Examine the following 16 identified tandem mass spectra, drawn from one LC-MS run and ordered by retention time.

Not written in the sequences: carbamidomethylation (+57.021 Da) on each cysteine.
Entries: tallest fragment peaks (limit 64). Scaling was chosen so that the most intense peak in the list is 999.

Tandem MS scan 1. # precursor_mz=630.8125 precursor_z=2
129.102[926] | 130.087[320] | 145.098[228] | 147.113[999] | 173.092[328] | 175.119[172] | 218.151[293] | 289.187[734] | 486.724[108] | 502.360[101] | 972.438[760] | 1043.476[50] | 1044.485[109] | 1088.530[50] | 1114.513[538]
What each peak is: 147.113: y1 | 218.151: y2 | 289.187: y3 | 1088.530: y10 | 173.092: b2 | 972.438: b9 | 486.724: b9++ | 1043.476: b10 | 1114.513: b11 | 129.102: y1-H2O | 130.087: y1-NH3 | 145.098: a2
Potential peptides:
#1 TAAEQRAEDAAK	good, 90%

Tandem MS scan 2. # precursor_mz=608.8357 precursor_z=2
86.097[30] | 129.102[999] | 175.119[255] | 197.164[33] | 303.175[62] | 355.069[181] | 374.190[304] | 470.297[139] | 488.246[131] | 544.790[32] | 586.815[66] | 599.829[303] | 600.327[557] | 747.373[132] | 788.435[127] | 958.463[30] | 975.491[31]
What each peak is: 175.119: y1 | 747.373: y6 | 374.190: y6++ | 975.491: y8 | 488.246: y8++ | 544.790: y9++ | 470.297: b4 | 958.463: y8-NH3 | 599.829: precursor-H2O++ | 600.327: precursor-NH3++ | 86.097: imm. L/I
Potential peptides:
#1 KILDEGERTR	good, 90%

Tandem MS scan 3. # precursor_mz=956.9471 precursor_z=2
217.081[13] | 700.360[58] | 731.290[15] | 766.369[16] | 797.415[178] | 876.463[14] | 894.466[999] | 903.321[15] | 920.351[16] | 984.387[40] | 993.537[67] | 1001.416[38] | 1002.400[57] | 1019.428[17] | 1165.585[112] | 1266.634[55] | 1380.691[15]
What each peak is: 700.360: y6 | 797.415: y7 | 894.466: y8 | 993.537: y9 | 1165.585: y11 | 1266.634: y12 | 217.081: b2 | 920.351: b9 | 1019.428: b10 | 876.463: y8-H2O | 731.290: b7-NH3 | 1001.416: b10-H2O | 1002.400: b10-NH3
Potential peptides:
#1 SETTNNTGDVPPPAQEQK	good, 90%

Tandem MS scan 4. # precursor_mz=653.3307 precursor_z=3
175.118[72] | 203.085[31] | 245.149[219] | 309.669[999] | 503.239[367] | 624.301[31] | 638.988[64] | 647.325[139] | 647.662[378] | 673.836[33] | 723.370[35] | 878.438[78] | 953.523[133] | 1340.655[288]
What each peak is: 175.118: y1 | 245.149: y4++ | 309.669: y5++ | 503.239: y9++ | 624.301: y11++ | 673.836: y12++ | 723.370: y13++ | 953.523: b9 | 1340.655: b13 | 878.438: y16-NH3++ | 647.325: precursor-H2O+++ | 647.662: precursor-NH3+++
Potential peptides:
#1 ANGNRVVLEGNTDERGTR	good, 90%

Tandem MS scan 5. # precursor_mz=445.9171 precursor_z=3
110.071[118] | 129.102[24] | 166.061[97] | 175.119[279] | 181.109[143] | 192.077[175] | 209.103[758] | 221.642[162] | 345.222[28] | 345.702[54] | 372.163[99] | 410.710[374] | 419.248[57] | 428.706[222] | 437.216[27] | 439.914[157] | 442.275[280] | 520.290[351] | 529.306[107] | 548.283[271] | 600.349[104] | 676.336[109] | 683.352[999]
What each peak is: 175.119: y1 | 345.222: y3 | 442.275: y4 | 221.642: y4++ | 529.306: y5 | 600.349: y6 | 439.914: precursor-H2O+++
Potential peptides:
#1 QPGDKPLASPAVR	good, 90%

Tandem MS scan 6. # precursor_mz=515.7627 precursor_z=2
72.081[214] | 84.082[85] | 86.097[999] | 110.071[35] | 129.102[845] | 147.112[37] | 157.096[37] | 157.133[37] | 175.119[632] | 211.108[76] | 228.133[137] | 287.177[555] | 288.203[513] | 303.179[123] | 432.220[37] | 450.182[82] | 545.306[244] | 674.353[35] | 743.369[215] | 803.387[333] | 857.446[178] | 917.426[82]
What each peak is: 175.119: y1 | 303.179: y2 | 432.220: y3 | 545.306: y4 | 674.353: y5 | 803.387: y6 | 917.426: y7 | 228.133: b2 | 211.108: b2-NH3 | 86.097: imm. L/I
Potential peptides:
#1 LNEELEQR	firm, 99%

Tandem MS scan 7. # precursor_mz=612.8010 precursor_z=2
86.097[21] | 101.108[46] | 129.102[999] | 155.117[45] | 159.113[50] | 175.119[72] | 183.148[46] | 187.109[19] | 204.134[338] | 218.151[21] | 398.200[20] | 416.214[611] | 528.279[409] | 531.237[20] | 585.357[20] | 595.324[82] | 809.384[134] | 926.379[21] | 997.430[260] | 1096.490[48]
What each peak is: 204.134: y2 | 416.214: y4 | 531.237: y5 | 926.379: y8 | 997.430: y9 | 1096.490: y10 | 809.384: b7 | 129.102: y1-H2O | 187.109: y2-NH3 | 398.200: y4-H2O | 101.108: a1
Potential peptides:
#1 KVATYMDPDGK	firm, 99%

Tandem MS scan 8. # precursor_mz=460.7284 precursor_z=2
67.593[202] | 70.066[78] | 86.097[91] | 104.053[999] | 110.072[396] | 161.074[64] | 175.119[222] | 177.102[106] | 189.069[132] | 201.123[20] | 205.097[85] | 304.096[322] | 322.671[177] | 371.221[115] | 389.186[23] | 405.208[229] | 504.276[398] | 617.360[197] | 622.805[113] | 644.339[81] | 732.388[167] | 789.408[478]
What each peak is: 175.119: y1 | 405.208: y3 | 504.276: y4 | 617.360: y5 | 732.388: y6 | 789.408: y7 | 189.069: b2 | 304.096: b3 | 161.074: a2 | 201.123: internal VT | 86.097: imm. L/I | 104.053: imm. M
Potential peptides:
#1 MGDIVTER	firm, 99%

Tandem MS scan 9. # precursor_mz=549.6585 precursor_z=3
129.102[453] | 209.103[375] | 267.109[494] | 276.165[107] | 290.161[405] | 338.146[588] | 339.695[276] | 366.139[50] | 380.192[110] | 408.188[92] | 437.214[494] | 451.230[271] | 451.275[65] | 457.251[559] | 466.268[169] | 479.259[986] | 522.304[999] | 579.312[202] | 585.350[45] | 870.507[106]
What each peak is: 457.251: y4 | 585.350: y5 | 870.507: y8 | 579.312: b4 | 290.161: b4++ | 339.695: b5++ | 466.268: b8-H2O++
Potential peptides:
#1 RVWHVVATLKPGQR	good, 90%

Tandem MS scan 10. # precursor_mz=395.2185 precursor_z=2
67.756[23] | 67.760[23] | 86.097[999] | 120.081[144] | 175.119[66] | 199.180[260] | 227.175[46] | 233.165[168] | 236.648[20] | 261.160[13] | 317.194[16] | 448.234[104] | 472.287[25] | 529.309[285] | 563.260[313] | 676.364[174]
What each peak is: 175.119: y1 | 317.194: y3 | 448.234: y4 | 563.260: y5 | 227.175: b2 | 199.180: a2 | 86.097: imm. L/I
Potential peptides:
#1 LLDMAAR	firm, 99%

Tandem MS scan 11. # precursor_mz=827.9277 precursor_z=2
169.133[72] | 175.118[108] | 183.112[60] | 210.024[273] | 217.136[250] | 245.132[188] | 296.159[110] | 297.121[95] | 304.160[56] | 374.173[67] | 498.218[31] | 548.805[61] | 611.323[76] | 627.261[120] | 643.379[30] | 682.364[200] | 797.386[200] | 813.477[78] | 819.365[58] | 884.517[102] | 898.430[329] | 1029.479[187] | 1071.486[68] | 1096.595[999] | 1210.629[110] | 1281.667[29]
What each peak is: 643.379: y6 | 813.477: y8 | 884.517: y9 | 1096.595: y11 | 548.805: y11++ | 1210.629: y12 | 1281.667: y13 | 245.132: b2 | 374.173: b3 | 217.136: a2
Potential peptides:
#1 LMEANPDAGIIQTGPK	good, 90%

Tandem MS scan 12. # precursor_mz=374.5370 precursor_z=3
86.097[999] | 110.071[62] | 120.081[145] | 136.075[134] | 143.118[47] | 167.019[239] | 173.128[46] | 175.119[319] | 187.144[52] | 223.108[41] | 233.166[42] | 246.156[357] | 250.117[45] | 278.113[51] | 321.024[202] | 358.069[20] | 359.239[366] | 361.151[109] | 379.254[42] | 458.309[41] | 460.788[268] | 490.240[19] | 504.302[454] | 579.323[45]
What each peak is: 175.119: y1 | 246.156: y2 | 359.239: y3 | 458.309: y4 | 278.113: b2 | 361.151: b3-H2O | 250.117: a2 | 86.097: imm. L/I | 136.075: imm. Y
Potential peptides:
#1 NYTIGDVIAR	firm, 99%

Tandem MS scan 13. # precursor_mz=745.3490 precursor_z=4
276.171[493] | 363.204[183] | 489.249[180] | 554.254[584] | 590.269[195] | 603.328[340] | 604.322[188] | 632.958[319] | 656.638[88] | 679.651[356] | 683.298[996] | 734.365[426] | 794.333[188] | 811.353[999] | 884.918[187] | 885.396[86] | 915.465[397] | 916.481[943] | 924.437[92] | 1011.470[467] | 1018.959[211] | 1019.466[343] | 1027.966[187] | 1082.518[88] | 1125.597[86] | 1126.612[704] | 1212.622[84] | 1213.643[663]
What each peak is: 554.254: y4 | 683.298: y5 | 811.353: y6 | 924.437: y7 | 1011.470: y8 | 1082.518: y9 | 603.328: b5 | 734.365: b6 | 489.249: b8++ | 884.918: b15++ | 590.269: b15+++ | 632.958: b16+++ | 656.638: b17+++ | 1027.966: b18++ | 794.333: y6-NH3 | 1018.959: b18-H2O++ | 1019.466: b18-NH3++
Potential peptides:
#1 GREFIMKDAYSFHADQASLQETYDR	good, 90%

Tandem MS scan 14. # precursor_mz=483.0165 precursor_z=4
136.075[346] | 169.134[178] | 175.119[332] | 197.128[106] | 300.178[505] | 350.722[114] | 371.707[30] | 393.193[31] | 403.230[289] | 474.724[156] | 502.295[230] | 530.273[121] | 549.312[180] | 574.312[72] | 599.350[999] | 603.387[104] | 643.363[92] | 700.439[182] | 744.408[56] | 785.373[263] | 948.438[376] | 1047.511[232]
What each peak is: 175.119: y1 | 403.230: y3 | 502.295: y4 | 599.350: y5 | 300.178: y5++ | 785.373: b8 | 393.193: b8++ | 948.438: b9 | 474.724: b9++ | 1047.511: b10 | 169.134: internal VP-CO | 197.128: internal VP | 136.075: imm. Y
Potential peptides:
#1 DAEKAQAAYVLAVPVIDR	good, 90%

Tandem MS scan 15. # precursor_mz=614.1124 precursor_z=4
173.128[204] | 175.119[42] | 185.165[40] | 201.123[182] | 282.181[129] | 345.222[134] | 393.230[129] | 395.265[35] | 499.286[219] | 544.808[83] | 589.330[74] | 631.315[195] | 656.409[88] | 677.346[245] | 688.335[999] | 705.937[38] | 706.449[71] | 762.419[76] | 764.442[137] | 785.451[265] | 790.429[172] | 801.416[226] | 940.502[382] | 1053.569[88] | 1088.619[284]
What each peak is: 175.119: y1 | 345.222: y3 | 631.315: y6 | 688.335: y7 | 801.416: y8 | 282.181: b3 | 395.265: b4 | 656.409: b13++ | 705.937: b14++ | 173.128: internal SL-CO | 201.123: internal SL
Potential peptides:
#1 LPALLAAHKPSLVVLELGGNDGLR	good, 90%

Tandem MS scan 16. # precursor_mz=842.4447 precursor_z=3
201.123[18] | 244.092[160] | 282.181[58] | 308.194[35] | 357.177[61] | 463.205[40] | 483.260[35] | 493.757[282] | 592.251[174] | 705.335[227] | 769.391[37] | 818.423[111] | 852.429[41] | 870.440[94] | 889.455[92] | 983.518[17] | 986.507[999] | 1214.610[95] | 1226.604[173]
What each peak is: 463.205: y3 | 592.251: y4 | 705.335: y5 | 818.423: y6 | 889.455: y7 | 986.507: y8 | 493.757: y8++ | 1214.610: y10 | 201.123: b2 | 244.092: internal QD | 282.181: internal PIA | 308.194: internal LPP | 357.177: internal LQD
Potential peptides:
#1 SLPPIATTGMTLQDLPALIEQCR	good, 90%

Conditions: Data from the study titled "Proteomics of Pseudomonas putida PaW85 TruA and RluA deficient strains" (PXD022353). The origin of the sample is Pseudomonas putida KT2440. Experimental condition: strain: PaW85 (KT2440 isogenic); material: whole cells; genotype: truA deletion; medium: M9 glucose + casamino acids; time: mid-log phase. enzyme=trypsin. Measured on LTQ Orbitrap XL.